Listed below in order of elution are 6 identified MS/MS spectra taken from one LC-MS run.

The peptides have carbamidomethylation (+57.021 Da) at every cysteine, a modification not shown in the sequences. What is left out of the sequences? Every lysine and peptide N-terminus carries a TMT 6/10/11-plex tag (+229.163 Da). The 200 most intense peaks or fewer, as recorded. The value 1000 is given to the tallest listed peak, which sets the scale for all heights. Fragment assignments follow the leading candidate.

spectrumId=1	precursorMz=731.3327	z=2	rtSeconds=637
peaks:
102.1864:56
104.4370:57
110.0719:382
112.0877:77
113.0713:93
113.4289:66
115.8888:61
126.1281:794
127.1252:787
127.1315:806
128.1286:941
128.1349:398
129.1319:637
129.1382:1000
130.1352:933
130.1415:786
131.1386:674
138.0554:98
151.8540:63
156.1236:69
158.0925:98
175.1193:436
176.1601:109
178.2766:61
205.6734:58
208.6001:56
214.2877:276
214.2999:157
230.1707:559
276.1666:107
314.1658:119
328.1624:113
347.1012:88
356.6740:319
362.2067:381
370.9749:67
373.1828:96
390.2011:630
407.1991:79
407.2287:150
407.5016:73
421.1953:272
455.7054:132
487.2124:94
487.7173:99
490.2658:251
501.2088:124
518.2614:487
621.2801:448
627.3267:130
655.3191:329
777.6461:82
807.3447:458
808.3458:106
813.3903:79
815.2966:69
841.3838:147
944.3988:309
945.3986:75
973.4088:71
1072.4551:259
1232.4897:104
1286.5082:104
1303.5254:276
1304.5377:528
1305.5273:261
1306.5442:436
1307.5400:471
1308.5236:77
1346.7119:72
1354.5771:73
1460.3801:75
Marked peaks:
129.1382  reporter ion
128.1286  reporter ion
130.1352  reporter ion
127.1315  reporter ion
126.1281  reporter ion
127.1252  reporter ion
130.1415  reporter ion
131.1386  reporter ion
129.1319  reporter ion
390.2011  b1
230.1707  tag ion
518.2614  b2
807.3447  y7
621.2801  y5
175.1193  y1
128.1349  reporter ion
110.0719  Imm-H
362.2067  a1
655.3191  b3
944.3988  y8
421.1953  b5++
1072.4551  b7
490.2658  a2
841.3838  b5
627.3267  a3
501.2088  b6++
276.1666  y2
808.3458  y7 M+1
158.0925  y1-NH3
373.1828  y3-NH3
347.1012  GEC internal
813.3903  a5
112.0877  Imm-R-NH3
945.3986  y8 M+1
Peptide candidates:
1. CQHGECANTR [99%]

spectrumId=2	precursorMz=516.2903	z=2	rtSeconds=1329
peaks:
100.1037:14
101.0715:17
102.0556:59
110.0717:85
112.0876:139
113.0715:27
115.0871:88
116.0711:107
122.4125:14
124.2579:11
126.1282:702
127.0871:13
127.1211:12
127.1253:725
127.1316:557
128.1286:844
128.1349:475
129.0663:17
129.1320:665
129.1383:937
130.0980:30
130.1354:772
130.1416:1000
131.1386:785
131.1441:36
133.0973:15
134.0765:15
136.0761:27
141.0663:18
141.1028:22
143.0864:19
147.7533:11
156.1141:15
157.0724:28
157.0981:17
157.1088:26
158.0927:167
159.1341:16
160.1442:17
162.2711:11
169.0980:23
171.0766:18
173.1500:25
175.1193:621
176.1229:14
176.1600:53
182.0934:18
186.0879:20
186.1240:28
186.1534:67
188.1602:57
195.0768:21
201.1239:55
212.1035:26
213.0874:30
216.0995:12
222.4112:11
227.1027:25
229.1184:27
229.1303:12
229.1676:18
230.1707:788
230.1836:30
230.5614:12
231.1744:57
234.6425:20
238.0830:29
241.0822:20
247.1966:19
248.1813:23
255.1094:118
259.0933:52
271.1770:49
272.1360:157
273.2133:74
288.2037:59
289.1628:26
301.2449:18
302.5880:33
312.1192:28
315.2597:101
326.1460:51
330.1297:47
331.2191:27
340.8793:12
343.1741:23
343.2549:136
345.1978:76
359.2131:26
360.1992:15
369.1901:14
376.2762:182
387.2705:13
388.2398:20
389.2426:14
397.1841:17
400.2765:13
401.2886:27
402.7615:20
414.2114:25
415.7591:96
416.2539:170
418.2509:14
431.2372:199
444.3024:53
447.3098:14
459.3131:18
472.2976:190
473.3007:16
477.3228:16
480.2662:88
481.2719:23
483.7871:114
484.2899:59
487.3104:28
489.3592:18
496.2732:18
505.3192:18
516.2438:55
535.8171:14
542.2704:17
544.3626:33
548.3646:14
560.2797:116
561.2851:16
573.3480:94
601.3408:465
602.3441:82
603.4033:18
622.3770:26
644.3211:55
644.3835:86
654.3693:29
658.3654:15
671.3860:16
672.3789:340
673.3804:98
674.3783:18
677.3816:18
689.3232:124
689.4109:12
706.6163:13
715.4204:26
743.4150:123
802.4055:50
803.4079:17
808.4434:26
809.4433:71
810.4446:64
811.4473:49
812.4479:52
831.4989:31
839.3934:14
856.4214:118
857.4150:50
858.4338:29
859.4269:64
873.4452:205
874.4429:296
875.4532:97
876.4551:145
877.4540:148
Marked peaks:
130.1416  reporter ion
129.1383  reporter ion
128.1286  reporter ion
230.1707  tag ion
131.1386  reporter ion
130.1354  reporter ion
127.1253  reporter ion
126.1282  reporter ion
129.1320  reporter ion
175.1193  y1
127.1316  reporter ion
128.1349  reporter ion
601.3408  b3
672.3789  b4
431.2372  y4
472.2976  b2
158.0927  y1-NH3
272.1360  y2-NH3
112.0876  Imm-R-NH3
343.2549  b1
689.3232  y6
743.4150  b5
560.2797  y5
315.2597  a1
673.3804  b4 M+1
573.3480  a3
644.3835  a4
602.3441  b3 M+1
102.0556  Imm-E
231.1744  tag ion M+1
444.3024  a2
330.1297  EEA internal
131.1441  reporter ion
654.3693  b4-H2O
312.1192  EEA-H2O internal
289.1628  y2
715.4204  a5
157.1088  y1-H2O
414.2114  y4-NH3
343.1741  y3-NH3
674.3783  b4 M+2
542.2704  y5-H2O
473.3007  b2 M+1
561.2851  y5 M+1
360.1992  y3
176.1229  y1 M+1
127.1211  reporter ion
Peptide candidates:
1. LEEAANR [98%]

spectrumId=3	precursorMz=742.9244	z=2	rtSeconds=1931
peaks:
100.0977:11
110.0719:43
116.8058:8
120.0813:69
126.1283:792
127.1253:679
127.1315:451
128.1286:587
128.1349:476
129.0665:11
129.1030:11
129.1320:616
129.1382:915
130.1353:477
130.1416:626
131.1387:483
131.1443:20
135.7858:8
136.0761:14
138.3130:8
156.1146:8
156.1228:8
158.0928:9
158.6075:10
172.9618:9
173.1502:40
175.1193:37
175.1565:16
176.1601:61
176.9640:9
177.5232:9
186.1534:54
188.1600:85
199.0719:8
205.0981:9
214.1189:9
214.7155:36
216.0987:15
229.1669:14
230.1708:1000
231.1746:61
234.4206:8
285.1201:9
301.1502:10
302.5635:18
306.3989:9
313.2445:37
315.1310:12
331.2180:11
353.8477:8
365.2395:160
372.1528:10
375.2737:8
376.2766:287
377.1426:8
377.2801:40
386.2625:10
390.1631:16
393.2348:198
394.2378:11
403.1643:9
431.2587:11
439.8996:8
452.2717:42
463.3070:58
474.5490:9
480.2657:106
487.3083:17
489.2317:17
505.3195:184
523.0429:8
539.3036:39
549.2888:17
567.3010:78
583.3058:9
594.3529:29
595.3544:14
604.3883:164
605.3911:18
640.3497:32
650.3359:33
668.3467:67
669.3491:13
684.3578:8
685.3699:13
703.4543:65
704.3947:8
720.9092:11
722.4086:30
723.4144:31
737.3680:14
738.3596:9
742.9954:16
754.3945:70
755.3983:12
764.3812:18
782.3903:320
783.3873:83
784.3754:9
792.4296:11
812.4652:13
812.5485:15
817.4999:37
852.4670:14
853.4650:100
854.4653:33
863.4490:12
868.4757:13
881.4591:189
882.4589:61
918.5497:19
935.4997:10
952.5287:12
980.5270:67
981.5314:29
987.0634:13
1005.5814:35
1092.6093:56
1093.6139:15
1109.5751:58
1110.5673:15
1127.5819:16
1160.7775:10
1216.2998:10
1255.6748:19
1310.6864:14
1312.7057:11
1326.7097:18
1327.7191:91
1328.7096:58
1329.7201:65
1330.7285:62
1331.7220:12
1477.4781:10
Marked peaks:
230.1708  tag ion
129.1382  reporter ion
126.1283  reporter ion
127.1253  reporter ion
130.1416  reporter ion
129.1320  reporter ion
128.1286  reporter ion
131.1387  reporter ion
130.1353  reporter ion
128.1349  reporter ion
127.1315  reporter ion
782.3903  b5
376.2766  y1
393.2348  b1
881.4591  b6
505.3195  y2
604.3883  y3
365.2395  a1
480.2657  b2
853.4650  a6
783.3873  b5 M+1
567.3010  b3
754.3945  a5
980.5270  b7
668.3467  b4
703.4543  y4
231.1746  tag ion M+1
882.4589  b6 M+1
1109.5751  b8
1092.6093  y8
452.2717  a2
377.2801  y1 M+1
539.3036  a3
817.4999  y5
1005.5814  y7
854.4653  a6 M+1
650.3359  b4-H2O
640.3497  a4
981.5314  b7 M+1
131.1443  reporter ion
918.5497  y6
605.3911  y3 M+1
764.3812  b5-H2O
487.3083  y2-H2O
549.2888  b3-H2O
390.1631  SSTN internal
1093.6139  y8 M+1
216.0987  TN internal
136.0761  Imm-Y
669.3491  b4 M+1
755.3983  a5 M+1
863.4490  b6-H2O
952.5287  a7
394.2378  b1 M+1
214.1189  NV internal
Peptide candidates:
1. YSSTNVVEK [99%]

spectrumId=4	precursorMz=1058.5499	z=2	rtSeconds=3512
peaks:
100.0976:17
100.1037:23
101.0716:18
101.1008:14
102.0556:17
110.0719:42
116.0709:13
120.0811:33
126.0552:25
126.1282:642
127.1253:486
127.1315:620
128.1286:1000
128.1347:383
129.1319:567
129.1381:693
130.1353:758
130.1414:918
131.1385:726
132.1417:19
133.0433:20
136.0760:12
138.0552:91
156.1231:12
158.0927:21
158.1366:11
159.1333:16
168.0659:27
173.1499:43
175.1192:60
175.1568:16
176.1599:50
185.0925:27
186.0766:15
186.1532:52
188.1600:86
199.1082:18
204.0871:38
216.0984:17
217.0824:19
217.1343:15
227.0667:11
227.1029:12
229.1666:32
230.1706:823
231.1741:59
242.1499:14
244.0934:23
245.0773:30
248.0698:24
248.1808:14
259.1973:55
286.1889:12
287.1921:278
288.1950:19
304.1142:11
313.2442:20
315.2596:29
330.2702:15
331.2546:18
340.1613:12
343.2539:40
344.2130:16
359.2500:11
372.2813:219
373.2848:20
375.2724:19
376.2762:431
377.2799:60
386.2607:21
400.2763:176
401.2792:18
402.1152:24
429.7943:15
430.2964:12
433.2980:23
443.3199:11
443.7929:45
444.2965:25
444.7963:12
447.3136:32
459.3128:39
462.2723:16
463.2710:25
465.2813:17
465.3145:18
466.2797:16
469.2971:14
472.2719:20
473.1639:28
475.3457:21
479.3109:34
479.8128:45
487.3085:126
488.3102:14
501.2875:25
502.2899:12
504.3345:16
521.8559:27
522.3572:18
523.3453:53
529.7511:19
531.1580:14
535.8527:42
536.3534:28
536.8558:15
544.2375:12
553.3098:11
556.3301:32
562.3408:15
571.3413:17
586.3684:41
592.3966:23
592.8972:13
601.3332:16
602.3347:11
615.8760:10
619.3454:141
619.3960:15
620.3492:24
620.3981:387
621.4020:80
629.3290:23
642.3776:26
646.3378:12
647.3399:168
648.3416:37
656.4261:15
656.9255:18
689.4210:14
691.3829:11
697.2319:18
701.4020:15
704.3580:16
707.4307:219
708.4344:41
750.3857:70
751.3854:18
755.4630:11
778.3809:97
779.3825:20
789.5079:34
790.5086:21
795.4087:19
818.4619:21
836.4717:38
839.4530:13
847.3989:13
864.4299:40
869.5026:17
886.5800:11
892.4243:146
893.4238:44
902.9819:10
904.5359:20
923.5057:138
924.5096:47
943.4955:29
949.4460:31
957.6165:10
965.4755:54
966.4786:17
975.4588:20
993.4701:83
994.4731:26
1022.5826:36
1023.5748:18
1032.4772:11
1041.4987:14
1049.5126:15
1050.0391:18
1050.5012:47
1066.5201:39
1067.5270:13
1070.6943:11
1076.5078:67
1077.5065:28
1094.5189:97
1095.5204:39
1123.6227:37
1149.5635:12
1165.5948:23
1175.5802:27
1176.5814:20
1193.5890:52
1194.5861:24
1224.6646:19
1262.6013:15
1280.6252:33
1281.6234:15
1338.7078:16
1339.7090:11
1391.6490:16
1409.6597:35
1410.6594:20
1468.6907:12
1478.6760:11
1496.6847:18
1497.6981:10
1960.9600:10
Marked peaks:
128.1286  reporter ion
130.1414  reporter ion
230.1706  tag ion
130.1353  reporter ion
131.1385  reporter ion
129.1381  reporter ion
126.1282  reporter ion
127.1315  reporter ion
129.1319  reporter ion
127.1253  reporter ion
376.2762  y1
620.3981  y3
128.1347  reporter ion
287.1921  b1
372.2813  a2
707.4307  y4
400.2763  b2
647.3399  b4
892.4243  b6
619.3454  a4
923.5057  y6
487.3085  b3
778.3809  b5
1094.5189  b8
993.4701  b7
621.4020  y3 M+1
750.3857  a5
1076.5078  b8-H2O
377.2799  y1 M+1
231.1741  tag ion M+1
259.1973  a1
965.4755  a7
523.3453  y2
1193.5890  b9
924.5096  y6 M+1
893.4238  b6 M+1
708.4344  y4 M+1
864.4299  a6
1066.5201  a8
1095.5204  b8 M+1
459.3128  a3
836.4717  y5
1123.6227  y8
648.3416  b4 M+1
1022.5826  y7
1409.6597  b11
1280.6252  b10
120.0811  Imm-F
1077.5065  b8-H2O M+1
185.0925  SP internal
1175.5802  b9-H2O
994.4731  b7 M+1
248.0698  SC internal
1194.5861  b9 M+1
620.3492  a4 M+1
1165.5948  a9
629.3290  b4-H2O
818.4619  y5-H2O
1410.6594  b11 M+1
133.0433  Imm-C(cam)
1176.5814  b9-H2O M+1
373.2848  a2 M+1
779.3825  b5 M+1
975.4588  b7-H2O
288.1950  b1 M+1
132.1417  reporter ion M+1
1224.6646  y9
217.0824  SE internal
1496.6847  b12
1050.0391  precursor-NH3++
401.2792  b2 M+1
751.3854  a5 M+1
102.0556  Imm-E
216.0984  NT internal
966.4786  a7 M+1
1391.6490  b11-H2O
1338.7078  y10
1281.6234  b10 M+1
1262.6013  b10-H2O
689.4210  y4-H2O
488.3102  b3 M+1
469.2971  b3-H2O
1067.5270  a8 M+1
1468.6907  a12
304.1142  SES internal
1478.6760  b12-H2O
359.2500  y1-NH3
553.3098  y8-H2O++
1339.7090  y10 M+1
1497.6981  b12 M+1
Peptide candidates:
1. GISCMNTTVSESPFK [99%]
Probable second peptide in the scan: NQVALNPQNTVFDAK (2+), giving y2 447.3136, b2 472.2719, y3 562.3408, b3 571.3413, b4 642.3776, b5 755.4630, b6 869.5026, y7 1023.5748

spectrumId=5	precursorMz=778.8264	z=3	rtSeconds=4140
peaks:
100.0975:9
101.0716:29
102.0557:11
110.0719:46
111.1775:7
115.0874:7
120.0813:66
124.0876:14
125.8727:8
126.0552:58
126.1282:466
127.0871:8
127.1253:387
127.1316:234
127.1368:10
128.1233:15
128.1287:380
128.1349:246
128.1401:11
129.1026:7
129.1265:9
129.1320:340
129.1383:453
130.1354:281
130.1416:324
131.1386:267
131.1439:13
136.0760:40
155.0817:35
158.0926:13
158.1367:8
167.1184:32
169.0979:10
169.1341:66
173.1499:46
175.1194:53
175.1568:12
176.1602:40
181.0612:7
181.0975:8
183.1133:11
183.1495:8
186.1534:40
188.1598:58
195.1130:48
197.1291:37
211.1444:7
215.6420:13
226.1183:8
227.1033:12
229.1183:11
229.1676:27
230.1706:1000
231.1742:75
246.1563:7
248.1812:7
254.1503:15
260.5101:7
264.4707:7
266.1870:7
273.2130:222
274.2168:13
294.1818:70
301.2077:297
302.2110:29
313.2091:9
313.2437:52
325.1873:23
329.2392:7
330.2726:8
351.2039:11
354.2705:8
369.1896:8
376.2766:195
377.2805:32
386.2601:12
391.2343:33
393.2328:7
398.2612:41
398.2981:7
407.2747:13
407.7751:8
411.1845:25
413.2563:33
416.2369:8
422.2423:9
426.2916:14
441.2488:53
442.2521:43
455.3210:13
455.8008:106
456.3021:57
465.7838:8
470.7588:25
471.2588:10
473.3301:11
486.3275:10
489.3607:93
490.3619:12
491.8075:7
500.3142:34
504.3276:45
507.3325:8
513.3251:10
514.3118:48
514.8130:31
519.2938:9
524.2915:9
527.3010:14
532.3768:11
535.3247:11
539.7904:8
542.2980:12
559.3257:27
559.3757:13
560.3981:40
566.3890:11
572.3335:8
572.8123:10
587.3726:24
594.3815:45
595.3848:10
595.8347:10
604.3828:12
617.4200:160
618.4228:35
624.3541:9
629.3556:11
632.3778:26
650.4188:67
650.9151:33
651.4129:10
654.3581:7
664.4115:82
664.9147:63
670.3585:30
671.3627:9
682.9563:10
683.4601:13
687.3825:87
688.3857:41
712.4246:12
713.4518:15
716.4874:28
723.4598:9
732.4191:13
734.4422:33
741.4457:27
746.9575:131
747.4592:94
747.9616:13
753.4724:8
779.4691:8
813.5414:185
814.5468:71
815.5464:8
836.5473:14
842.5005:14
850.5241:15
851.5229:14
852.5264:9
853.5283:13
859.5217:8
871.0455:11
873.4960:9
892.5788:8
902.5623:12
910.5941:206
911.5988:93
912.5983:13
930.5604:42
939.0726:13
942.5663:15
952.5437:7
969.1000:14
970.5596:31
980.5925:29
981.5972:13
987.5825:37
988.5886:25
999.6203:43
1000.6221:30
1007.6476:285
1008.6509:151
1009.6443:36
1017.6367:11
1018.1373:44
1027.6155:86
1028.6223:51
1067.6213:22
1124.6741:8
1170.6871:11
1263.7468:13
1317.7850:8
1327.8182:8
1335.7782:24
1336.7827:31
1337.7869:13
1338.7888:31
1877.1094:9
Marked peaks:
230.1706  tag ion
126.1282  reporter ion
129.1383  reporter ion
127.1253  reporter ion
128.1287  reporter ion
129.1320  reporter ion
130.1416  reporter ion
301.2077  b1
1007.6476  y8
130.1354  reporter ion
131.1386  reporter ion
128.1349  reporter ion
127.1316  reporter ion
273.2130  a1
910.5941  y7
376.2766  y1
813.5414  y6
617.4200  y4
1008.6509  y8 M+1
455.8008  y7++
911.5988  y7 M+1
489.3607  y2
664.4115  b8++
231.1742  tag ion M+1
814.5468  y6 M+1
294.1818  PPV internal
120.0813  Imm-F
169.1341  PV-CO internal
664.9147  b8++ M+1
456.3021  y7++ M+1
441.2488  PPVF internal
195.1130  PP internal
504.3276  y8++
594.3815  b4
930.5604  PVFTQK internal
398.2612  b2
560.3981  y3
197.1291  PV internal
618.4228  y4 M+1
734.4422  FTQK internal
391.2343  PPPV internal
167.1184  PP-CO internal
377.2805  y1 M+1
970.5596  b7
670.3585  PPVFTQ internal
101.0716  Imm-Q
302.2110  b1 M+1
716.4874  y5
741.4457  b5
587.3726  TQK internal
325.1873  PVGA internal
942.5663  a7
713.4518  a5
850.5241  b12-H2O++
254.1503  PVG internal
128.1233  reporter ion
969.1000  y14++
842.5005  b6
683.4601  y9++ M+1
274.2168  a1 M+1
131.1439  reporter ion
912.5983  y7 M+2
455.3210  KP internal
407.2747  y6++
490.3619  y2 M+1
542.2980  PPVFT internal
351.2039  PPVG internal
128.1401  reporter ion
1017.6367  y15++
871.0455  y12++
535.3247  PPVGAL internal
566.3890  a4
486.3275  QK internal
682.9563  y9++
127.1368  reporter ion
595.3848  b4 M+1
519.2938  PPPVGA internal
422.2423  PPVGA internal
671.3627  PPVFTQ internal M+1
129.1265  reporter ion
859.5217  b12++
1327.8182  b8
815.5464  y6 M+2
407.7751  y6++ M+1
952.5437  b7-H2O
Peptide candidates:
1. APPVFTQKPPPVGALK [99%]

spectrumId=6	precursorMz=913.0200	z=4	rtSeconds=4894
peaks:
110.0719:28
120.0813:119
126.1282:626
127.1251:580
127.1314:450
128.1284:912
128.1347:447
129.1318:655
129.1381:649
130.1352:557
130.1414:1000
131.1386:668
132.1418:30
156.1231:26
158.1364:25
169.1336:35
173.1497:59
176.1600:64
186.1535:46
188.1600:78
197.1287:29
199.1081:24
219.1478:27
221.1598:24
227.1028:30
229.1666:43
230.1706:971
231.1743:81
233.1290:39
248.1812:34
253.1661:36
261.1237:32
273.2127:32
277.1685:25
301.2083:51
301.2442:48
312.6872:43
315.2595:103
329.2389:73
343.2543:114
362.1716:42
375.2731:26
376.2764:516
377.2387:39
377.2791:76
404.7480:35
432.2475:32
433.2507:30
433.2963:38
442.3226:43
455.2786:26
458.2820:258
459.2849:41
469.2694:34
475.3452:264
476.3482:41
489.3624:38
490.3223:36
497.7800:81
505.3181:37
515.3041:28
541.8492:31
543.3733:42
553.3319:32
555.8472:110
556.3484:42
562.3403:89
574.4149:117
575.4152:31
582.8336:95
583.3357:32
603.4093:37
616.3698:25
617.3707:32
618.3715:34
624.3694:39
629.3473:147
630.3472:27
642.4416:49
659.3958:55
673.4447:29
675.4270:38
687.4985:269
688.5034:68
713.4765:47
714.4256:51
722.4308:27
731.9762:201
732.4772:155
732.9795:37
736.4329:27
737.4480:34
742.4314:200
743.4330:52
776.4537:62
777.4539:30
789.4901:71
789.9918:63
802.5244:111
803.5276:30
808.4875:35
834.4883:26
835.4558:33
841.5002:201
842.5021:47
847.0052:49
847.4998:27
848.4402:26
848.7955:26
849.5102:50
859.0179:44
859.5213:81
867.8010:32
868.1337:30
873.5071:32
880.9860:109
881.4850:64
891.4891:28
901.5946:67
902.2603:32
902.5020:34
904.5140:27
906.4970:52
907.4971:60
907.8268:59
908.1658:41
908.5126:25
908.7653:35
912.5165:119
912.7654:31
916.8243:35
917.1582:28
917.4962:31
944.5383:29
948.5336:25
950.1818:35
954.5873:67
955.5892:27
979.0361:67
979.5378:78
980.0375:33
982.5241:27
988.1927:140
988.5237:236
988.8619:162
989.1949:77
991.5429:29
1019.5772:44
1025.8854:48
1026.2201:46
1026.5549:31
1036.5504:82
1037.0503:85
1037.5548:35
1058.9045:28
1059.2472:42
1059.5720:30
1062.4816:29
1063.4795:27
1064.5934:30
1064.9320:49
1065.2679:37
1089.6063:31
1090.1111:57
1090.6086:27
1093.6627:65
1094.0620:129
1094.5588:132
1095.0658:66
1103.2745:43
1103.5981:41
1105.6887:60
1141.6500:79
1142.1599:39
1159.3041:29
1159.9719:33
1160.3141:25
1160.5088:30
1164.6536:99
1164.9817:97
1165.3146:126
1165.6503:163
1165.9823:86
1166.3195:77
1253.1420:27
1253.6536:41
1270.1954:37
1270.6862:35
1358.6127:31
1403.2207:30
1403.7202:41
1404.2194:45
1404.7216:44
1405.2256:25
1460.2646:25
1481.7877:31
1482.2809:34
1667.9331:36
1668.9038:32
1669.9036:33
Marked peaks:
130.1414  reporter ion
230.1706  tag ion
128.1284  reporter ion
131.1386  reporter ion
129.1318  reporter ion
129.1381  reporter ion
126.1282  reporter ion
127.1251  reporter ion
130.1352  reporter ion
376.2764  y1
127.1314  reporter ion
128.1347  reporter ion
687.4985  y4
475.3452  y2
458.2820  b2
988.5237  b23+++ M+1
731.9762  y9++
841.5002  b6
742.4314  b5
988.8619  b23+++ M+2
732.4772  y9++ M+1
629.3473  b4
988.1927  b23+++
1094.5588  b18++ M+1
1094.0620  b18++
120.0813  Imm-F
574.4149  y3
343.2543  b1
802.5244  y5
555.8472  b8++
315.2595  a1
1037.0503  b17++ M+1
1036.5504  b17++
231.1743  tag ion M+1
979.5378  b16++ M+1
989.1949  b23+++ M+3
377.2791  y1 M+1
789.4901  y10++
688.5034  y4 M+1
979.0361  b16++
901.5946  y6
954.5873  b7
1095.0658  b18++ M+2
1093.6627  b8-NH3
789.9918  y10++ M+1
1105.6887  y8
1090.1111  y16++ M+1
743.4330  b5 M+1
847.0052  y11++
1064.9320  y25+++ M+1
1025.8854  b24+++
842.5021  b6 M+1
1026.2201  b24+++ M+1
362.1716  PYT internal
556.3484  b8++ M+1
1059.2472  b25+++ M+1
476.3482  y2 M+1
459.2849  b2 M+1
233.1290  PY-CO internal
732.9795  y9++ M+2
1065.2679  y25+++ M+2
1270.1954  y19++
1270.6862  y19++ M+1
169.1336  PV-CO internal
1037.5548  b17++ M+2
916.8243  b21+++
908.7653  precursor-NH3++++
1482.2809  b23++ M+1
980.0375  b16++ M+2
261.1237  PY internal
867.8010  b20+++
1481.7877  b23++
1026.5549  b24+++ M+2
917.4962  b21+++ M+2
575.4152  y3 M+1
1089.6063  y16++
1064.5934  y25+++
803.5276  y5 M+1
132.1418  reporter ion M+1
868.1337  b20+++ M+1
197.1287  PV internal
991.5429  y14++
917.1582  b21+++ M+1
1058.9045  b25+++
515.3041  b3
847.4998  y11++ M+1
736.4329  b11++
630.3472  b4 M+1
955.5892  b7 M+1
904.5140  y12++
1090.6086  y16++ M+2
848.7955  b19+++
834.4883  b13++
908.5126  precursor-H2O++++
199.1081  TP internal
Peptide candidates:
1. IDGNLVIRPYTPVSSDDDKGFVDLVVK [99%]

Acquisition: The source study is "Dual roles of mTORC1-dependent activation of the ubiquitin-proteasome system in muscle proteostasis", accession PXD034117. Species: Mus musculus. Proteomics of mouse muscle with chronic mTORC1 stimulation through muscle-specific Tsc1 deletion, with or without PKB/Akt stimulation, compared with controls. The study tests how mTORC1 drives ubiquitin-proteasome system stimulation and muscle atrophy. Experimental condition: material: skeletal muscle. Protein cleavage by trypsin. Spectrometer: Q Exactive HF.